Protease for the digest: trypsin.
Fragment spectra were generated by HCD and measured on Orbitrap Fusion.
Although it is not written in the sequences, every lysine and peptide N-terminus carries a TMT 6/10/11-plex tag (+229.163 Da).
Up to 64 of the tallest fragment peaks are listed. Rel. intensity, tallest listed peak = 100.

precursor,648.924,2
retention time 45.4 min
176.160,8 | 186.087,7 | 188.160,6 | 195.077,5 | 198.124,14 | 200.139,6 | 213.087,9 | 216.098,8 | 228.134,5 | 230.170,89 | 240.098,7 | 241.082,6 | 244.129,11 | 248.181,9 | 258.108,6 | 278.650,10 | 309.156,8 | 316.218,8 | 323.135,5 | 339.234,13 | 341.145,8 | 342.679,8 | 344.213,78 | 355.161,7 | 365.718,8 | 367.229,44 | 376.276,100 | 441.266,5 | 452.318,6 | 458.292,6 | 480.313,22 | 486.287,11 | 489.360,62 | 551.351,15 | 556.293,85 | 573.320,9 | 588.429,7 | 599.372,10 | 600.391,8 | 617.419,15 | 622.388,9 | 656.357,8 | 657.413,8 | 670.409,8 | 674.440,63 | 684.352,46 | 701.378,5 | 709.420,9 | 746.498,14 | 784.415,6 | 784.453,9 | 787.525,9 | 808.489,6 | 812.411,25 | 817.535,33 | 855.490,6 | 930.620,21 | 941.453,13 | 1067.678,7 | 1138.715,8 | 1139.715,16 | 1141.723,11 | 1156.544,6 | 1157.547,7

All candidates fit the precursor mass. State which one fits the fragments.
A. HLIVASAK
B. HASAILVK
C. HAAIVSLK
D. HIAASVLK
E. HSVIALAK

D

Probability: 99%
Ion assignments: 230.170 cleaved tag | 339.234 a1 | 367.229 b1 | 376.276 y1 | 452.318 a2 | 480.313 b2 | 489.360 y2 | 551.351 b3 | 588.429 y3 | 622.388 b4 | 709.420 b5 | 746.498 y5 | 808.489 b6 | 817.535 y6 | 930.620 y7